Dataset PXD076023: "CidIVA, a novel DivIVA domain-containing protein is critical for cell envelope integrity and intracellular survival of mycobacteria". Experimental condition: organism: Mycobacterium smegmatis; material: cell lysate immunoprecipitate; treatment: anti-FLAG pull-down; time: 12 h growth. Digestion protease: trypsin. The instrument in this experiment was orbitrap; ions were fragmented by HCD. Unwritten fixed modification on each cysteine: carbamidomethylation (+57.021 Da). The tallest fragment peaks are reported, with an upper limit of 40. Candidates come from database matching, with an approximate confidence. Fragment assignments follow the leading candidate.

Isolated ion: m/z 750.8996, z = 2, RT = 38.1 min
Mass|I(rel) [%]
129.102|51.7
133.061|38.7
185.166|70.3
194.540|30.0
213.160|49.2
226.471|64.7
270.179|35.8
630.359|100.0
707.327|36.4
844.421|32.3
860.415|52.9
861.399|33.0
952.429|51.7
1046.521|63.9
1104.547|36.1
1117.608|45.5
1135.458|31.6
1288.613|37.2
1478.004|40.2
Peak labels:
* 630.359 = y_6
* 860.415 = y_8
* 1046.521 = y_10
* 213.160 = b_2
* 185.166 = a_2
Best candidate: IVLESVDDPSSALR
Estimated confidence: probable
Elemental formula: C64H109N17O24
Theoretical neutral mass: 1499.7831 Da
Precursor error: +1.0 ppm
Intensity explained: 37%
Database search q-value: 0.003
Residues the ladder does not order: I1-V2, L3-E4, S5-V6, P9-R14